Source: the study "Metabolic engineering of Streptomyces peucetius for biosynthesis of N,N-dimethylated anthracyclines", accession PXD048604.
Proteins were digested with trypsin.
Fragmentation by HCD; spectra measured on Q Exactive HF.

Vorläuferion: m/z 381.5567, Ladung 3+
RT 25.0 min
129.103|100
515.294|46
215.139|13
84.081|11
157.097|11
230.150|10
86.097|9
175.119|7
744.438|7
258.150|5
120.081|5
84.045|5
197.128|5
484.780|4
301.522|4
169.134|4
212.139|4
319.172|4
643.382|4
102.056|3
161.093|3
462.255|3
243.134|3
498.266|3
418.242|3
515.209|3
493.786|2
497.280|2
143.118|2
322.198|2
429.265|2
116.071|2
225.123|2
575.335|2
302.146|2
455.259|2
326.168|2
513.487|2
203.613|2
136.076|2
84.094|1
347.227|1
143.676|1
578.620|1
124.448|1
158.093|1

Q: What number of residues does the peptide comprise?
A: 11 residues long.

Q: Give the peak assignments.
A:
  175.119 y1
  319.172 y3
  418.242 y4
  515.294 y5
  258.150 y5++
  322.198 y6++
  744.438 y7
  429.265 y8++
  493.786 y9++
  157.097 b2
  484.780 b10++
  158.093 y1-NH3
  302.146 y3-NH3
  497.280 y5-H2O
  498.266 y5-NH3
  129.103 a2
  169.134 internal-PV-CO
  197.128 internal-PV
  212.139 internal-TK-H2O
  215.139 internal-LT
  225.123 internal-EL-H2O
  230.150 internal-TK
  243.134 internal-EL
  84.045 Imm-E-H2O
  84.081 Imm-K-NH3
  86.097 Imm-L/I
  102.056 Imm-E

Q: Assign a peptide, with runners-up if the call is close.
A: GVELTKPVGSR - near certain, 99%

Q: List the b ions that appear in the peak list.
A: b2 and b10.

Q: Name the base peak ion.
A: Identity of m/z 129.103: a2 - the first 2 residues (GV), charge 1+, minus CO.